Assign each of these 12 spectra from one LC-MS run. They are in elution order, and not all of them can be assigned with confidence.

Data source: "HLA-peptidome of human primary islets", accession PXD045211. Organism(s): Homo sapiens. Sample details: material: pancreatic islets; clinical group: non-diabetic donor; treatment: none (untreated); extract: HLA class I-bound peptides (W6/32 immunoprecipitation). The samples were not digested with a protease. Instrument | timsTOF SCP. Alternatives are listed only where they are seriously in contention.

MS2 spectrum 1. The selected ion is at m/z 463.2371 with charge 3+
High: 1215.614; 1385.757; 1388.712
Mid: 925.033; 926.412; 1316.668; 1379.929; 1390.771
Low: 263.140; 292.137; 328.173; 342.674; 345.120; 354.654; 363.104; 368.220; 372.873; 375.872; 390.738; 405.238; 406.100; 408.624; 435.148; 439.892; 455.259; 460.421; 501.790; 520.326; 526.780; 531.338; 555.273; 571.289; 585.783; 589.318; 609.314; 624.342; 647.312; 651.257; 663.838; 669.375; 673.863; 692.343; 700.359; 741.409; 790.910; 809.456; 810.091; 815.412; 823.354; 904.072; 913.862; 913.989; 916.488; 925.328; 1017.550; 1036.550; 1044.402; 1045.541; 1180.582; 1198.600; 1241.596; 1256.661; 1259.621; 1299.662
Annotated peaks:
263.140 → y4^2
809.456 → y6 +KR
405.238 → y6^2
526.780 → y8^2 +QD
1215.614 → y9 +Y
1316.668 → y10 +T
1241.596 → b10
1198.600 → y9-NH3
555.273 → b9-H2O^2
Putative IDs: {"ATYQDKRYTNK": "toss-up"}

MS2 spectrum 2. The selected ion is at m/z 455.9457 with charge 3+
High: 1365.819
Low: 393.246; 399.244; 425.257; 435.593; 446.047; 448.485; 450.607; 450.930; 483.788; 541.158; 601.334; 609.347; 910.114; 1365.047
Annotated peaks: no ion series assigned
Putative IDs: none found

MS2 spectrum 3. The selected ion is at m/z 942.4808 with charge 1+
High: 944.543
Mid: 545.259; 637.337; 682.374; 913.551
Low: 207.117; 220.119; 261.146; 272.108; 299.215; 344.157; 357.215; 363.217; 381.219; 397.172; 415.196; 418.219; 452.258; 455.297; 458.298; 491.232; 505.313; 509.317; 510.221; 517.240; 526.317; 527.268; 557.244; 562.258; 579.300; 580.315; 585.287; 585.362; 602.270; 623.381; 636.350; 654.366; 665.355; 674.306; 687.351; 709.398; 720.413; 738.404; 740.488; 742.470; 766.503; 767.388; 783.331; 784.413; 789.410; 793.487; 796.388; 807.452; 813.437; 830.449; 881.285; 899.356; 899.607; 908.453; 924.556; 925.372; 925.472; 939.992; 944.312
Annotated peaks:
381.219 → y3 +FSK
452.258 → y4 +A
580.315 → y5 +Q
637.337 → y6 +G
784.413 → y7 +F
491.232 → b5
562.258 → b6 +A
796.388 → b8 +FS
767.388 → y7-NH3
925.472 → p-NH3
Putative IDs: {"SAFGQAFSK": "very likely"}
Modifications: none
From protein: TELO2-interacting protein 2 (TTI2, Q6NXR4)
Protein's organism: Homo sapiens

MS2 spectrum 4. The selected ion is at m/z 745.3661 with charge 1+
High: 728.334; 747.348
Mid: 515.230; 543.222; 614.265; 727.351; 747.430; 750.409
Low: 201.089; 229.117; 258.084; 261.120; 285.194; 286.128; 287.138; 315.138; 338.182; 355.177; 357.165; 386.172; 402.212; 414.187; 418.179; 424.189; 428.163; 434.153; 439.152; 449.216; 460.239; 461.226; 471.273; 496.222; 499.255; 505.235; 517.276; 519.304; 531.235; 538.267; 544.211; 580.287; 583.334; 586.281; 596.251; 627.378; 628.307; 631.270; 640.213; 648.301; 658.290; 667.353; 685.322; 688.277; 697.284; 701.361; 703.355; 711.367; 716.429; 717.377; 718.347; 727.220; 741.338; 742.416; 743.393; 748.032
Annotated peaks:
460.239 → y5
517.276 → y6 +G
648.301 → y7 +M
286.128 → b3 +PMG
357.165 → b4 +A
414.187 → b5 +G
543.222 → b6 +E
614.265 → b7 +A
499.255 → y6-H2O
596.251 → b7-H2O
515.230 → a6
586.281 → a7
727.351 → p-H2O
728.334 → p-NH3
315.138 → int(GAGE)
Putative IDs: {"PMGAGEAL": "very likely"}
Modifications: none
From protein: Interleukin enhancer-binding factor 3 (ILF3, Q12906)
Protein's organism: Homo sapiens

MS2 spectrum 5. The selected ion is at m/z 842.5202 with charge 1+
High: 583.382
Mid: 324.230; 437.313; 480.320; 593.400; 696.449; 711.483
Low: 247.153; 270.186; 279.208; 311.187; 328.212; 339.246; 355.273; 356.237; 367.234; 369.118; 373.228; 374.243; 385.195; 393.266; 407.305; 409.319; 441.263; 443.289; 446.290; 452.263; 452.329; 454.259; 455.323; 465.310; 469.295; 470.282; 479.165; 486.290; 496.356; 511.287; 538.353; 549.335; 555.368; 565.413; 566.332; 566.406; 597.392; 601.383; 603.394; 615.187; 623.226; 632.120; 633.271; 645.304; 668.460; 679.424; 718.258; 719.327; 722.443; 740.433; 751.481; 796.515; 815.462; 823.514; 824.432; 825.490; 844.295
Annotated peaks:
711.483 → y6
470.282 → b4
583.382 → b5 +L
696.449 → b6 +L
469.295 → y4-NH3
452.263 → b4-H2O
566.332 → b5-NH3
679.424 → b6-NH3
555.368 → a5
668.460 → a6
825.490 → p-NH3
324.230 → int(PIL)
437.313 → int(PILL)
452.329 → int(KPIL)
Putative IDs: {"MKPILLQ": "very likely"}
Modifications: none

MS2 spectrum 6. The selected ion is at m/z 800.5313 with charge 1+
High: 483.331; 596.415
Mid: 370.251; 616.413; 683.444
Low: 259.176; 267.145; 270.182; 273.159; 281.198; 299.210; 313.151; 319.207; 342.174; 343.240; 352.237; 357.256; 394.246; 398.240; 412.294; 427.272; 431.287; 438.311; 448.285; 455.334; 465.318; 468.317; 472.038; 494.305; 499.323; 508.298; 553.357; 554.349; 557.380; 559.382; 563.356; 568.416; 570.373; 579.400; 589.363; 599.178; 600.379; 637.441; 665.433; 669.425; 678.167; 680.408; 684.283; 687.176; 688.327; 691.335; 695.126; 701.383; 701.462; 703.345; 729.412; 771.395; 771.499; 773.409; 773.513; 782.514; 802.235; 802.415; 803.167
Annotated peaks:
431.287 → y4
299.210 → b3 +KGL
370.251 → b4 +A
483.331 → b5 +I
596.415 → b6 +L
683.444 → b7 +S
352.237 → b4-H2O
465.318 → b5-H2O
579.400 → b6-NH3
665.433 → b7-H2O
455.334 → a5
568.416 → a6
782.514 → p-H2O
Putative IDs: {"KGLAILSV": "likely", "ALGKILSV": "long shot", "GKLALLSV": "long shot"}
More than one sequence is compatible with the scan.

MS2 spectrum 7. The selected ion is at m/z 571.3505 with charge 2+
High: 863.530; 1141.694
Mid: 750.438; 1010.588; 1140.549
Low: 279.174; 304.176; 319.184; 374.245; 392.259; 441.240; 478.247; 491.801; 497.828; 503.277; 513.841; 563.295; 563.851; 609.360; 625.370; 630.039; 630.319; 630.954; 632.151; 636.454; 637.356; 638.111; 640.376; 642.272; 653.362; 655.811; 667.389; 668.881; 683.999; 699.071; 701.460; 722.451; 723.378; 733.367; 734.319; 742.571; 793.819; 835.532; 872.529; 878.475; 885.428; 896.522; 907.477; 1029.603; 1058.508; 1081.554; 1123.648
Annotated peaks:
279.174 → y2 +FI
392.259 → y3 +I
701.460 → y6 +PVL
497.828 → y8^2 +RH
304.176 → b2 +FR
441.240 → b3 +H
637.356 → b5 +PV
319.184 → b5^2
750.438 → b6 +L
863.530 → b7 +I
1010.588 → b8 +F
374.245 → y3-H2O
609.360 → a5
722.451 → a6
835.532 → a7
1141.694 → p
Putative IDs: {"FRHPVLIFI": "very likely"}
Modifications: none
From protein: Nucleolar protein 11 (NOL11, Q9H8H0)
Protein's organism: Homo sapiens

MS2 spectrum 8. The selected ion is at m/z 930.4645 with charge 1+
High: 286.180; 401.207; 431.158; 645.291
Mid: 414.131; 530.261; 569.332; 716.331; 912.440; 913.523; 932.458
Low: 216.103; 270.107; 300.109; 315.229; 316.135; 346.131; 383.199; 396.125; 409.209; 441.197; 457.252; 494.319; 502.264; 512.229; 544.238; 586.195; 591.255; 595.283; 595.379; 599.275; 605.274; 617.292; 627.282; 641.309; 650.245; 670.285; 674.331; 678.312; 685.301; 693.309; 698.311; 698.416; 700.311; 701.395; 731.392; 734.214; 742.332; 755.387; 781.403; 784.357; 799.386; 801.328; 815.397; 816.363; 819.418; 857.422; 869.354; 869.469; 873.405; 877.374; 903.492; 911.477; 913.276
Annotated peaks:
286.180 → y3 +PGI
716.331 → y6 +WED
401.207 → b3 +TLW
530.261 → b4 +E
645.291 → b5 +D
742.332 → b6 +P
799.386 → b7 +G
383.199 → y4-H2O
512.229 → y5-H2O
698.311 → y6-H2O
627.282 → b5-H2O
502.264 → a4
617.292 → a5
912.440 → p-H2O
270.107 → int(DPG)
316.135 → int(WE)
431.158 → int(WED)
544.238 → int(LWED)
Putative IDs: {"TLWEDPGI": "very likely"}
Modifications: none
From protein: Guanine nucleotide-binding protein subunit alpha-11 (GNA11, P29992)
Protein's organism: Homo sapiens

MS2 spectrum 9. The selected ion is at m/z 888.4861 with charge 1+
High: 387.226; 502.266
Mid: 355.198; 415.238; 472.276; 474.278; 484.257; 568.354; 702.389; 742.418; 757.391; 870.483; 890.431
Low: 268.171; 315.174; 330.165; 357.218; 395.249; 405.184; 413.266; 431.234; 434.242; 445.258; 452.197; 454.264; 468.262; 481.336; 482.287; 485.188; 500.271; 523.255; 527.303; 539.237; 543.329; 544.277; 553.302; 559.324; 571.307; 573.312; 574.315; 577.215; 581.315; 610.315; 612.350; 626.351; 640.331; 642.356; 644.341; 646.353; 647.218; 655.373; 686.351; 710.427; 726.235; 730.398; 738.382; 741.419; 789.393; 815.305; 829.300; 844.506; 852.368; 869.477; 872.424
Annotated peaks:
387.226 → y4
741.419 → y8
415.238 → b4
502.266 → b5 +S
686.351 → b7 +PS
757.391 → b8 +A
626.351 → y7-H2O
484.257 → b5-H2O
581.315 → b6-H2O
474.278 → a5
870.483 → p-H2O
268.171 → int(PGL)
355.198 → int(PGLS)
Putative IDs: {"FPGLSPSAL": "very likely"}
Modifications: none
From protein: 182 kDa tankyrase-1-binding protein (TNKS1BP1, Q9C0C2)
Protein's organism: Homo sapiens

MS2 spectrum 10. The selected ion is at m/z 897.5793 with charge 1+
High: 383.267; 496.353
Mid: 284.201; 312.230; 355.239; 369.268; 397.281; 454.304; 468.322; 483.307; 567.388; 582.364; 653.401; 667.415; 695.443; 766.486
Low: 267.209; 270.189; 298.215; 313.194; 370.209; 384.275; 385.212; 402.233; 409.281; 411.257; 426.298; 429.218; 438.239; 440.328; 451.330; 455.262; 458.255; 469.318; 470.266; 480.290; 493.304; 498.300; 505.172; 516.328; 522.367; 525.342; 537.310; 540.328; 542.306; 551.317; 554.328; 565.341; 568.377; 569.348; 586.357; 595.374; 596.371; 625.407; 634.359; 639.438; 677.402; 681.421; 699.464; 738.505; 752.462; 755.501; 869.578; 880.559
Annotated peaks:
402.233 → y4
586.357 → y6 +AL
312.230 → b3 +VVI
383.267 → b4 +A
496.353 → b5 +L
567.388 → b6 +A
695.443 → b7 +Q
766.486 → b8 +A
313.194 → y3-H2O
385.212 → y4-NH3
498.300 → y5-NH3
880.559 → p-NH3
284.201 → int(VIA)
298.215 → int(IAL)
397.281 → int(VIAL)
384.275 → b4 iso1
Putative IDs: {"VVIALAQAI": "very likely"}
Modifications: none

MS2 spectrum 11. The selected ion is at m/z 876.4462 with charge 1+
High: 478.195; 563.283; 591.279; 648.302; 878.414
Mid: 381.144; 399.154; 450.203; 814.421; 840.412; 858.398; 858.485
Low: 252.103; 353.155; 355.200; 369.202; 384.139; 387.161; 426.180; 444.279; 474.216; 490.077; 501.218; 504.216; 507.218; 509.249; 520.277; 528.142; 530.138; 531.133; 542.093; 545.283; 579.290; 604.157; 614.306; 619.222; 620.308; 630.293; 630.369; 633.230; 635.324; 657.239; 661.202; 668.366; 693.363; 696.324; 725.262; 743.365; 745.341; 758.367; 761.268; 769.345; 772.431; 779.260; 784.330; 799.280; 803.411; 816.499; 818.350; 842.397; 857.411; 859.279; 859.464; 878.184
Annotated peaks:
668.366 → y7
381.144 → b4
478.195 → b5 +P
591.279 → b6 +L
648.302 → b7 +G
630.293 → b7-H2O
450.203 → a5
563.283 → a6
620.308 → a7
Putative IDs: {"[Gln->pyro-Glu]-QPDGPLGPL": "very likely"}
Modifications: cyclisation to pyroglutamate on the N-terminus
From protein: Insulin receptor (INSR, P06213)
Protein's organism: Homo sapiens

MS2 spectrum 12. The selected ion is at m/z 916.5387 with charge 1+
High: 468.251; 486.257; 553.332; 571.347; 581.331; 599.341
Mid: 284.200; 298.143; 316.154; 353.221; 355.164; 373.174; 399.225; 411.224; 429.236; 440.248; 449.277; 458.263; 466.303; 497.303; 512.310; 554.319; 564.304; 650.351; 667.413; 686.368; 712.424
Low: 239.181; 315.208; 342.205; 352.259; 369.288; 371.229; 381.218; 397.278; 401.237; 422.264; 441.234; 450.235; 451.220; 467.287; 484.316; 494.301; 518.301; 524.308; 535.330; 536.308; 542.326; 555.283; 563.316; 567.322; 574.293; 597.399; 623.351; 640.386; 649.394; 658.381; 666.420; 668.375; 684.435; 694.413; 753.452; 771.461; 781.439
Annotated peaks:
284.200 → b3 +GLL
399.225 → b4 +D
486.257 → b5 +S
599.341 → b6 +I
712.424 → b7 +L
381.218 → b4-H2O
468.251 → b5-H2O
581.331 → b6-H2O
694.413 → b7-H2O
781.439 → b8-H2O
371.229 → a4
458.263 → a5
571.347 → a6
684.435 → a7
298.143 → int(LDS-H2O)
316.154 → int(LDS)
342.205 → int(LLD)
401.237 → int(SILS)
429.236 → int(LLDS)
Putative IDs: {"GLLDSILSV": "very likely"}
Modifications: none
From protein: HEAT repeat-containing protein 5A (HEATR5A, Q86XA9)
Protein's organism: Homo sapiens